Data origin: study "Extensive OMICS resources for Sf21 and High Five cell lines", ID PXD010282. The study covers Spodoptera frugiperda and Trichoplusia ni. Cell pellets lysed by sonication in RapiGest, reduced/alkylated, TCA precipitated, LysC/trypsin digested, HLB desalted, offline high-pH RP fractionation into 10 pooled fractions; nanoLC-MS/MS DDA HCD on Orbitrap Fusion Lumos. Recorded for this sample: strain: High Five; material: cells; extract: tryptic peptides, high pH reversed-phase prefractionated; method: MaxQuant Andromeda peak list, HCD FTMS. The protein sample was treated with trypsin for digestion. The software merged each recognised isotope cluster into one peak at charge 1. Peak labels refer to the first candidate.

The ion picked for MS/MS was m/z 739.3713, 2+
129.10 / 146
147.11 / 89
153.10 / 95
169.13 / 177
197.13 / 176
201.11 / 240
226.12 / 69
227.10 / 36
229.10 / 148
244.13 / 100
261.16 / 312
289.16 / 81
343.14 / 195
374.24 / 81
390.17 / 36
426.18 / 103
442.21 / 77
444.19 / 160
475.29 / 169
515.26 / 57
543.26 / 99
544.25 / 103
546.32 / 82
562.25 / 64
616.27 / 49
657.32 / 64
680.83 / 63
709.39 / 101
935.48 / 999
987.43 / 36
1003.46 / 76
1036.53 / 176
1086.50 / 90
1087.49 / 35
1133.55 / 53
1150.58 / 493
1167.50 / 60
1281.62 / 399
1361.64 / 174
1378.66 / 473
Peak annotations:
- y1, 147.11
- y2, 261.16
- y3, 374.24
- y4, 475.29
- y5, 546.32
- y6, 709.39
- y8, 935.48
- y9, 1036.53
- y10, 1150.58
- y11, 1281.62
- y12, 1378.66
- b2, 197.13
- b4, 442.21
- b5, 543.26
- b9, 1003.46
- y1-H2O, 129.10
- y2-NH3, 244.13
- y10-NH3, 1133.55
- y12-NH3, 1361.64
- y12-H2O++, 680.83
- b10-H2O, 1086.50
- b10-NH3, 1087.49
- a2, 169.13
- a5, 515.26
- PM-CO internal, 201.11
- PE internal, 227.10
- PM internal, 229.10
- PMN internal, 343.14
- PEY internal, 390.17
- PMNT internal, 444.19
- PEYAT internal, 562.25
Top candidate: VPMNTPEYATINK
Posterior probability: 0.99
Modified residues: none | Taxon: Trichoplusia ni